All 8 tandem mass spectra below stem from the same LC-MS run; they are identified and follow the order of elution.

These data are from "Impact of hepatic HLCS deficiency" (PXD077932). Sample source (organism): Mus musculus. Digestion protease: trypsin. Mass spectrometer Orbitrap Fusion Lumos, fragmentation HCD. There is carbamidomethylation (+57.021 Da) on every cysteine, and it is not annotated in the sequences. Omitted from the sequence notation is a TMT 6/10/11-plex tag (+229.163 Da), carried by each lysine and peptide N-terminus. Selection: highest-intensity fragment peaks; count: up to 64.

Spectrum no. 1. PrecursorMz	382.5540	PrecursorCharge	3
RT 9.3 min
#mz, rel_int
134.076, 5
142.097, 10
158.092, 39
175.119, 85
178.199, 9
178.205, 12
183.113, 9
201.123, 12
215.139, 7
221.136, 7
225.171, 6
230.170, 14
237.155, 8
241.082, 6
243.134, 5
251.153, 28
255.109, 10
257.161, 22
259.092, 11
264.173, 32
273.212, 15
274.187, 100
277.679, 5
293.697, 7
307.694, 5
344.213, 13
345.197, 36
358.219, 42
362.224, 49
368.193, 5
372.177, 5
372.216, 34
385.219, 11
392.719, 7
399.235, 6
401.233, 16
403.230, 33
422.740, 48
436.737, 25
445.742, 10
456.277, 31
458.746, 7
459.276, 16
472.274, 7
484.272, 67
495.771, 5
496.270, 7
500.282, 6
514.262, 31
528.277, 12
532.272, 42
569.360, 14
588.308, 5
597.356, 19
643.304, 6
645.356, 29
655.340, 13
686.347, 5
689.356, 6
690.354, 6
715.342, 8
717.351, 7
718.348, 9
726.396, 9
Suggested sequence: DRLEEVR (very strong, 99%)
Molecular formula: C45[13C]4H85N14[15N]O16
Calculated monoisotopic mass: 1144.6403 Da
Order not shown by the fragments: none
Fragment matches: 158.092: y1-17 | 175.119: y1 | 215.139: internal LE-28 | 230.170: whole tag | 241.082: internal EE-18 | 243.134: internal LE | 251.153: b2^2 | 257.161: y2-17 | 259.092: internal EE | 274.187: y2 | 307.694: b3^2 | 345.197: b1 | 372.177: internal LEE | 372.216: b4^2 | 385.219: y3-18 | 392.719: y6-17^2 | 399.235: internal RLE | 401.233: y6^2 | 403.230: y3 | 436.737: b5^2 | 484.272: b2-17 | 514.262: y4-18 | 528.277: internal RLEE | 532.272: y4 | 597.356: b3-17 | 645.356: y5 | 726.396: b4-17

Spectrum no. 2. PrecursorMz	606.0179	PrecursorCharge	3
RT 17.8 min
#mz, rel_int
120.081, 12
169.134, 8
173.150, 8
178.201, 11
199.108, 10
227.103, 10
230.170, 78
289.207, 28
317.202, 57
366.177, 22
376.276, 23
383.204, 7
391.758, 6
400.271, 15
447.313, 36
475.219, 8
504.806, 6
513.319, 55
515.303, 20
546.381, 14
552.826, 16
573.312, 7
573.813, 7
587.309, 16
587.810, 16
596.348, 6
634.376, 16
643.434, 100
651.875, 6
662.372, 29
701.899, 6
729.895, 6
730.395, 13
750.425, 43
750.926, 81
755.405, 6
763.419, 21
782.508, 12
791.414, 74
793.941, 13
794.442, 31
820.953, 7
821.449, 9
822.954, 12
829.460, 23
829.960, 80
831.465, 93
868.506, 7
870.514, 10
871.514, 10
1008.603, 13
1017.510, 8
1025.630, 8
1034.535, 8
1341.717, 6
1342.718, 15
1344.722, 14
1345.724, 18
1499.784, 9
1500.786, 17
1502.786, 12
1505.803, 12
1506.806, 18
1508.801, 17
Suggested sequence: SPTFEPERPVAK (very strong, 99%)
Molecular formula: C77[13C]8H136N18[15N]2O23
Calculated monoisotopic mass: 1815.0296 Da
Order not shown by the fragments: P6-E7
Fragment matches: 120.081: imm(F) | 199.108: internal PT | 227.103: internal EP | 230.170: whole tag | 289.207: a1 | 317.202: b1 | 376.276: y1 | 383.204: internal PER | 391.758: y5-17^2 | 400.271: y5^2 | 447.313: y2 | 475.219: internal PTFE | 504.806: y7-17^2 | 513.319: y7^2 | 515.303: b3 | 546.381: y3 | 587.309: b8^2 | 587.810: b8^2 iso1 | 634.376: a4 | 643.434: y4 | 662.372: b4 | 701.899: y10^2 | 750.425: y11^2 | 763.419: a5 | 782.508: y5-17 | 791.414: b5 | 1008.603: y7-17 | 1017.510: b7 | 1025.630: y7

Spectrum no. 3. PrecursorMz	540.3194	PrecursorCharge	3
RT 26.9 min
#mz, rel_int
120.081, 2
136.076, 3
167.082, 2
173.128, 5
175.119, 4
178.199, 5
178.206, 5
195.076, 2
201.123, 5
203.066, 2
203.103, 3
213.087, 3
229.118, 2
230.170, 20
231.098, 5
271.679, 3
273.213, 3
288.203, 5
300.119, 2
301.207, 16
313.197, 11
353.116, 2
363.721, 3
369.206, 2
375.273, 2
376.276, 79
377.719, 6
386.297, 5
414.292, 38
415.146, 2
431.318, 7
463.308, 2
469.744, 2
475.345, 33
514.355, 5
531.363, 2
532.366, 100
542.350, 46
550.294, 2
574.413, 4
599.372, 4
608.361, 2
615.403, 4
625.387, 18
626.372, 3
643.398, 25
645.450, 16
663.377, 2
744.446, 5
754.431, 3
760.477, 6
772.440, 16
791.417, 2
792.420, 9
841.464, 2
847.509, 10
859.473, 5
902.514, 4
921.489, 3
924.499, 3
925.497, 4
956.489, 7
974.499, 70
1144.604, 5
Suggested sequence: AIQTESDLGVK (very strong, 99%)
Molecular formula: C65[13C]8H125N15[15N]2O23
Calculated monoisotopic mass: 1617.9343 Da
Order not shown by the fragments: none
Fragment matches: 201.123: internal DL-28 | 203.066: internal SD | 203.103: internal TE-28 | 213.087: internal TE-18 | 229.118: internal DL | 230.170: whole tag | 231.098: internal TE | 273.213: a1 | 301.207: b1 | 376.276: y1 | 386.297: a2 | 414.292: b2 | 475.345: y2 | 514.355: a3 | 532.366: y3 | 542.350: b3 | 615.403: a4 | 625.387: b4-18 | 626.372: b4-17 | 643.398: b4 | 645.450: y4 | 744.446: a5 | 754.431: b5-18 | 760.477: y5 | 772.440: b5 | 841.464: b6-18 | 847.509: y6 | 859.473: b6 | 956.489: b7-18 | 974.499: b7 | 1144.604: b9

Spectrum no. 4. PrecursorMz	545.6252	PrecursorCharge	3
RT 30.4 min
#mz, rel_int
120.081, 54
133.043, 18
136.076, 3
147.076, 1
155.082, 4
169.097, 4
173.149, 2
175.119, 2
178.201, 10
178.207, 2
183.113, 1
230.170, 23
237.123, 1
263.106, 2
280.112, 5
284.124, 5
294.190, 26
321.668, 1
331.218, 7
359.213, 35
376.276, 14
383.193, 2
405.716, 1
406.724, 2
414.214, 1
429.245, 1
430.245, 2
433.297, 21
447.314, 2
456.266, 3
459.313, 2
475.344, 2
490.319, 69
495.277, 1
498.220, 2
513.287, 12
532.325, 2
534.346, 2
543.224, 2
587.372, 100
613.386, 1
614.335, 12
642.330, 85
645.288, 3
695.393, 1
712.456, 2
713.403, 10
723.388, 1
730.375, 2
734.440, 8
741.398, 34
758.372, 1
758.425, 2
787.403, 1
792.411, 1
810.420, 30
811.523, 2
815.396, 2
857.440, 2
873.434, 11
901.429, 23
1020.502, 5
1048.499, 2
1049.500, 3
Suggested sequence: EPGEVCFPGGK (very strong, 99%)
Molecular formula: C67[13C]8H117N15[15N]2O21S
Calculated monoisotopic mass: 1633.8540 Da
Order not shown by the fragments: none
Fragment matches: 120.081: imm(F) | 133.043: imm(C(cam)) | 155.082: internal PG | 230.170: whole tag | 284.124: internal PGE | 294.190: y4^2 | 331.218: a1 | 359.213: b1 | 376.276: y1 | 383.193: internal PGEV | 433.297: y2 | 456.266: b2 | 490.319: y3 | 495.277: b3-18 | 513.287: b3 | 543.224: internal PGEVC | 587.372: y4 | 614.335: a4 | 642.330: b4 | 713.403: a5 | 723.388: b5-18 | 734.440: y5 | 741.398: b5 | 873.434: a6 | 901.429: b6 | 1020.502: a7 | 1048.499: b7 | 1049.500: b7 iso1

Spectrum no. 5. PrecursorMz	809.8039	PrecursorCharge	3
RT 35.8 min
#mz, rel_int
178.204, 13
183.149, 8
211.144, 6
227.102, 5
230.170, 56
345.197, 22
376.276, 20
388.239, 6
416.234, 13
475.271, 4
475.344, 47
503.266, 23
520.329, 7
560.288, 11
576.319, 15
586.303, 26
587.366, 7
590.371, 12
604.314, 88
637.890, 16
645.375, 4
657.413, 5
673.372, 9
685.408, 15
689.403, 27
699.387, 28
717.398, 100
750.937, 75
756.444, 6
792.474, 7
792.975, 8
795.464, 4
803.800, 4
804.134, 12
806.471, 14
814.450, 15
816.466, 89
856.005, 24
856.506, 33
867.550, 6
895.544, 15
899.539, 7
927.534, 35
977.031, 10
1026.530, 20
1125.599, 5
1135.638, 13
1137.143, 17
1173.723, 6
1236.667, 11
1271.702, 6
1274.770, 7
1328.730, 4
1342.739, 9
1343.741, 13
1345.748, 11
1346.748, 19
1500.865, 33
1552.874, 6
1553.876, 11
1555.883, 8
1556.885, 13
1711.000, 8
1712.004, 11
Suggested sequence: DASTIPIPETKPEDVK (very strong, 99%)
Molecular formula: C100[13C]12H186N21[15N]3O34
Calculated monoisotopic mass: 2426.3877 Da
Order not shown by the fragments: P8-E9, P12-E13
Fragment matches: 183.149: internal IP-28 | 211.144: internal IP | 227.102: internal PE | 230.170: whole tag | 345.197: b1 | 376.276: y1 | 388.239: a2 | 416.234: b2 | 475.271: a3 | 475.344: y2 | 503.266: b3 | 576.319: a4 | 586.303: b4-18 | 587.366: y6^2 | 590.371: y3 | 604.314: b4 | 637.890: y7^2 | 685.408: internal PETK | 689.403: a5 | 699.387: b5-18 | 717.398: b5 | 750.937: y9^2 | 803.800: precursor-18^3 | 804.134: precursor-17^3 | 806.471: b11^2 | 814.450: b6 | 816.466: y5 | 856.005: y11^2 | 856.506: y11^2 iso1 | 895.544: internal PIPETK | 899.539: a7 | 927.534: b7 | 977.031: b14^2 | 1173.723: y6 | 1236.667: b10-18 | 1274.770: y7 | 1500.865: y9 | 1711.000: y11 | 1712.004: y11 iso1

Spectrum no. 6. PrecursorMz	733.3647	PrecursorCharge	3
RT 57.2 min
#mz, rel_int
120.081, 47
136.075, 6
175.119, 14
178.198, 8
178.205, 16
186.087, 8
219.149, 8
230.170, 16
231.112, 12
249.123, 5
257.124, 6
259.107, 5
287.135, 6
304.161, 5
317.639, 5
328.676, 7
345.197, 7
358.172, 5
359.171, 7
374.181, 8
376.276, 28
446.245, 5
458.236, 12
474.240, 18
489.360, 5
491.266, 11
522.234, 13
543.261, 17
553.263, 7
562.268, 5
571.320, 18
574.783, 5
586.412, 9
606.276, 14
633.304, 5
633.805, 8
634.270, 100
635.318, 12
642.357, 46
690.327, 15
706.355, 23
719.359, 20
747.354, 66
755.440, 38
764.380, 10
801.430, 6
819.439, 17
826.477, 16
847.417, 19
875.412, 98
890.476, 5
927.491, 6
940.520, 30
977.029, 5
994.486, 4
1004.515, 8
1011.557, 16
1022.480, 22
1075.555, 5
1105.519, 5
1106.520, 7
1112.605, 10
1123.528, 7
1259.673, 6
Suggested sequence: DECLQFTANALALAM[+15.9949]ER (very strong, 99%)
Molecular formula: C90[13C]4H153N24[15N]O31S2
Calculated monoisotopic mass: 2197.0710 Da
Order not shown by the fragments: A14-M15
Fragment matches: 120.081: imm(F) | 175.119: y1 | 186.087: internal AN | 230.170: whole tag | 231.112: internal FT-18 | 249.123: internal FT | 257.124: internal ANA | 287.135: y2-17 | 304.161: y2 | 345.197: b1 | 358.172: internal TANA | 446.245: a2 | 458.236: y4-64 | 474.240: b2 | 522.234: y4 | 571.320: y5-64 | 606.276: a3 | 634.270: b3 | 635.318: y5 | 642.357: y6-64 | 706.355: y6 | 719.359: a4 | 747.354: b4 | 755.440: y7-64 | 801.430: y7-18 | 819.439: y7 | 826.477: y8-64 | 847.417: a5 | 875.412: b5 | 890.476: y8 | 940.520: y9-64 | 994.486: a6 | 1004.515: y9 | 1011.557: y10-64 | 1022.480: b6 | 1075.555: y10 | 1105.519: b7-18 | 1106.520: b7-18 iso1 | 1112.605: y11-64 | 1123.528: b7 | 1259.673: y12-64

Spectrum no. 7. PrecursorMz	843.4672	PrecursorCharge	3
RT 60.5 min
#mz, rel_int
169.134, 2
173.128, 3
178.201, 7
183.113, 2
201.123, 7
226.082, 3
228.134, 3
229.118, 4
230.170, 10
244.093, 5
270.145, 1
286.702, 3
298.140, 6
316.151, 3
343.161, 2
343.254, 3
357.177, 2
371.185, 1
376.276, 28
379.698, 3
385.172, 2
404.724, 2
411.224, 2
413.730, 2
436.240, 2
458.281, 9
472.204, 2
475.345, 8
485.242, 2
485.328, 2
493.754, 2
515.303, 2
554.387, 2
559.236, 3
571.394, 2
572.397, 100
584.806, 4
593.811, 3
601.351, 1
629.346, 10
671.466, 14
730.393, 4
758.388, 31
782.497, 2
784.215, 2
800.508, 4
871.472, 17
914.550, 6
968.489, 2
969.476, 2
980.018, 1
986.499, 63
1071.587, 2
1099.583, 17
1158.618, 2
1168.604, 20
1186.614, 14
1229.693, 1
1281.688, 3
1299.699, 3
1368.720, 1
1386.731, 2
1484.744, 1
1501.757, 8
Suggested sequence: LDGNELDLSLSDLNEVPVK (very strong, 99%)
Molecular formula: C105[13C]8H188N24[15N]2O38
Calculated monoisotopic mass: 2527.3787 Da
Order not shown by the fragments: none
Fragment matches: 173.128: internal LS-28 | 183.113: internal LS-18 | 201.123: internal LS | 226.082: internal NE-18 | 228.134: internal LN | 229.118: internal LD | 230.170: whole tag | 244.093: internal NE | 286.702: y3^2 | 298.140: internal DLS-18 | 316.151: internal DLS | 343.161: internal DLN | 343.254: b1 | 357.177: internal NEL | 376.276: y1 | 458.281: b2 | 472.204: internal NELD | 475.345: y2 | 515.303: b3 | 554.387: y3-18 | 572.397: y3 | 601.351: a4 | 629.346: b4 | 671.466: y4 | 730.393: a5 | 758.388: b5 | 782.497: y5-18 | 800.508: y5 | 871.472: b6 | 914.550: y6 | 968.489: b7-18 | 969.476: b7-17 | 986.499: b7 | 1071.587: a8 | 1099.583: b8 | 1158.618: a9 | 1168.604: b9-18 | 1186.614: b9 | 1229.693: y9 | 1281.688: b10-18 | 1299.699: b10 | 1368.720: b11-18 | 1386.731: b11 | 1484.744: b12-17 | 1501.757: b12

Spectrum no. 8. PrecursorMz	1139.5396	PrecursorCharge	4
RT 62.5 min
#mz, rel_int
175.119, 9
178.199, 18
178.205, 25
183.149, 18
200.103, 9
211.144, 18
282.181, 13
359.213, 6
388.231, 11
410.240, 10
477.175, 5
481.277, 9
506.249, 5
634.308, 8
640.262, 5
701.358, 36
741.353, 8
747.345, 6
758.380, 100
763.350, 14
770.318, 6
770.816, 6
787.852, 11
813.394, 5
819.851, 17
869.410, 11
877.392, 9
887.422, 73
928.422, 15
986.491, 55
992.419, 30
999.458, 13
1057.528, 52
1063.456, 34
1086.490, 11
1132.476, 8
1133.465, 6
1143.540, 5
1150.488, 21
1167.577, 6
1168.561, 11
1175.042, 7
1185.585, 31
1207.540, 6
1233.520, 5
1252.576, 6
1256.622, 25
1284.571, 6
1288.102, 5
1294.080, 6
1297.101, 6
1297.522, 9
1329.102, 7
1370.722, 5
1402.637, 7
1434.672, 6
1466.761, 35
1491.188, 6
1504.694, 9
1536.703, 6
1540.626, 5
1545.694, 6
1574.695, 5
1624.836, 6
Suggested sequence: EM[+15.9949]QENDASM[+15.9949]QNVVFDYLHATAFQGTPLAQAVEGPSENVR (very strong, 99%)
Molecular formula: C192[13C]4H301N52[15N]O68S2
Calculated monoisotopic mass: 4554.1270 Da
Order not shown by the fragments: Q10-Q23, G24-T25, P26-L27, P34-E36, N37-V38
Fragment matches: 175.119: y1 | 183.149: internal PL-28 | 200.103: internal AQ | 211.144: internal PL | 282.181: internal PLA | 359.213: b1 | 388.231: y3 | 410.240: internal PLAQ | 477.175: internal SM[+15.9949]QN | 481.277: internal PLAQA | 506.249: b2 | 634.308: b3 | 701.358: y6 | 741.353: y7-17 | 758.380: y7 | 763.350: b4 | 813.394: b5-64 | 869.410: y8-18 | 877.392: b5 | 887.422: y8 | 928.422: b6-64 | 986.491: y9 | 992.419: b6 | 999.458: b7-64 | 1057.528: y10 | 1063.456: b7 | 1086.490: b8-64 | 1132.476: b8-18 | 1133.465: b8-17 | 1150.488: b8 | 1167.577: y11-18 | 1168.561: y11-17 | 1185.585: y11 | 1233.520: b9-64 | 1256.622: y12 | 1284.571: b20-17^2 | 1297.522: b9 | 1466.761: y14 | 1574.695: b12-64 | 1624.836: y16